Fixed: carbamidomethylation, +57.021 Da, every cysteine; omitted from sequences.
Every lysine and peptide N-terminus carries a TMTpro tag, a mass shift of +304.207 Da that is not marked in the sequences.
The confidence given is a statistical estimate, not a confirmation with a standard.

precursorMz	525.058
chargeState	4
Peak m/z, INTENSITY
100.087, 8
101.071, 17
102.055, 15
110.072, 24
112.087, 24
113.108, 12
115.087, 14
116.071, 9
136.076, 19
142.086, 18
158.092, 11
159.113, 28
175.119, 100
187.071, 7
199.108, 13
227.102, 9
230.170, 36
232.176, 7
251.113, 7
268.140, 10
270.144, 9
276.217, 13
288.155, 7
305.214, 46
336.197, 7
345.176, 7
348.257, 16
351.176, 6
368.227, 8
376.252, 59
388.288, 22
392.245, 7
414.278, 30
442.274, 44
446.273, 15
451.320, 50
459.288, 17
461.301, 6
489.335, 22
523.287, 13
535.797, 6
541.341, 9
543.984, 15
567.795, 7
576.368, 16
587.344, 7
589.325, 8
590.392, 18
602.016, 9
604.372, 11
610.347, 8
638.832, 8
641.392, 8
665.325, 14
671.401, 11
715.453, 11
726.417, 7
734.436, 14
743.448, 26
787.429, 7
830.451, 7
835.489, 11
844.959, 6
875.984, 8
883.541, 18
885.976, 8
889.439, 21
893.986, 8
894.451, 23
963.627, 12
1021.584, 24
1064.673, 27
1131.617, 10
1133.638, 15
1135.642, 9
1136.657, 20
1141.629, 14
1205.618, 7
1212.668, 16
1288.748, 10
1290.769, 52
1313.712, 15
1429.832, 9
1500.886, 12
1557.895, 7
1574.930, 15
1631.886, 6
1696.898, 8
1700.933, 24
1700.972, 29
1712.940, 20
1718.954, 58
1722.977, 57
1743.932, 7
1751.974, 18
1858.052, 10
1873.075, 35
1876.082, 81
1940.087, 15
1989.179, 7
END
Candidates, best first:
  AM[Oxidation]QRPETAATLKR - 0.99
PTMs: oxidation on M2; Formula: C77[13C]14H159N23[15N]4O26S; Calculated monoisotopic mass: 2096.2021 Da; Matched intensity: 32%; Cleavages seen: 8 of 12; Organism: Homo sapiens; Order not shown by the fragments: Q3-R4, P5-E6, T10-K12
Annotated peaks: 101.071 imm. Q, 102.055 imm. E, 112.087 imm. R-NH3, 158.092 y1-NH3, 175.119 y1, 305.214 tag ion, 345.176 int TAAT, 348.257 a1, 376.252 b1, 459.288 b2-CH4SO, 523.287 b2, 567.795 b7(2+), 587.344 b3-CH4SO, 590.392 y2-NH3, 638.832 b9(2+), 743.448 b4-CH4SO, 963.627 y6, 1064.673 y7, 1141.629 b8-CH4SO, 1205.618 b8, 1212.668 b9-CH4SO, 1290.769 y9, 1313.712 b10-CH4SO, 1429.832 y10-NH3, 1557.895 y11-NH3, 1574.930 y11

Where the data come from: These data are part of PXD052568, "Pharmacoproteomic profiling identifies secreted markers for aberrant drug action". The analysed material came from Homo sapiens. The study profiled the effects of 46 drugs and 8 tool compounds with different levels of liver-injury concern on the secretome of HepaRG hepatocyte-like cells, using TMT-based proteomics. Intracellular thermal proteome profiling was used to link dysregulated mechanisms to extracellular markers. The enzyme used for digestion was trypsin.